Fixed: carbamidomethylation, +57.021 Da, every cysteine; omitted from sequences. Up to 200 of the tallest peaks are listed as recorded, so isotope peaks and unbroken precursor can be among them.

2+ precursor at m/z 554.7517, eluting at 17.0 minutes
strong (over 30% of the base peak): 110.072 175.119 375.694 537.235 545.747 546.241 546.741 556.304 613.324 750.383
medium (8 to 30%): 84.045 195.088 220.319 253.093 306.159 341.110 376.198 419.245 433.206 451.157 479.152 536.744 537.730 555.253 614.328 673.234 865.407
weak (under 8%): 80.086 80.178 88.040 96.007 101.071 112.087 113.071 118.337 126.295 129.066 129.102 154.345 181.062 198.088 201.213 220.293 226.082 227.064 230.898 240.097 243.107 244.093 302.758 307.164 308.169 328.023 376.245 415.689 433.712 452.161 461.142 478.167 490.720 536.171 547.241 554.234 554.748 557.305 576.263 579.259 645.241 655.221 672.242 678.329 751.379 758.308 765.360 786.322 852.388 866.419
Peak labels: y1 175.12; y2 306.16; y3 419.25; y5 613.32; y6 750.38; y6^2 375.69; y7 865.41; y7^2 433.21; y8^2 490.72; b2 244.09; b2-18 226.08; b2-17 227.06; b3-18 341.11; b4-18 478.17; b4-17 479.15; b5-17 536.17; b6-18 672.24; b6-17 673.23; b7-17 786.32; a1 101.07; precursor-18^2 545.75; precursor-17^2 546.24; precursor^2 554.75; HG internal 195.09; DH internal 253.09; GHI internal 308.17; imm. Q-17 84.05; imm. D 88.04; imm. H 110.07; imm. R-17 112.09; y2 isotope 307.16; y6^2 isotope 376.20; y7^2 isotope 433.71; precursor-17^2 isotope 546.74; precursor-17^2 2nd isotope 547.24; y5 isotope 614.33
Leading candidate: QDDHGHIMR (very strong)
PTMs: none
Calculated monoisotopic mass: 1107.4880 Da
Share of listed intensity explained: 72%
From protein: Heat shock protein 26 (Hsp26, P02517)
Residues whose order the peaks leave open: G5-H6

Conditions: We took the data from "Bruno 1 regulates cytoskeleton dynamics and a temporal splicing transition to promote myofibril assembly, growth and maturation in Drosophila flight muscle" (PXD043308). The sample was obtained from Drosophila melanogaster. The sample: material: flight muscle. Proteins were digested with trypsin. Which instrument and fragmentation? Q Exactive HF and HCD.